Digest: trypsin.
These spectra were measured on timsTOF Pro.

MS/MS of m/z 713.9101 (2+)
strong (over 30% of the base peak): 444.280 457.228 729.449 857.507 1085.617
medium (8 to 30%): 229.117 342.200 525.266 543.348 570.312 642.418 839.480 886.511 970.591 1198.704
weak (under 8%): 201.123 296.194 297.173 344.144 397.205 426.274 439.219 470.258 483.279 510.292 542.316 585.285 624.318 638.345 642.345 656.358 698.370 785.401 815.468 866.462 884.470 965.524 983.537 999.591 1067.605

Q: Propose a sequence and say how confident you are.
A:
#1 DLIDLQSVVPSLK - 99%

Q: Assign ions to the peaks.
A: 201.12 is a2; 229.12 is b2; 296.19 is int. VVP; 342.20 is b3; 426.27 is y4-H2O; 439.22 is b4-H2O; 444.28 is y4; 457.23 is b4; 470.26 is int. IDLQ; 542.32 is a5; 543.35 is y5; 570.31 is b5; 642.42 is y6; 698.37 is b6; 729.45 is y7; 785.40 is b7; 857.51 is y8; 866.46 is b8-H2O; 884.47 is b8; 965.52 is b9-H2O; 970.59 is y9; 983.54 is b9; 1067.61 is y10-H2O; 1085.62 is y10; 1198.70 is y11

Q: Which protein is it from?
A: TonB-dependent receptor (CCNA_01042, A0A0H3C705), residues 68 to 80.

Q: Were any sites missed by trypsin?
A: No.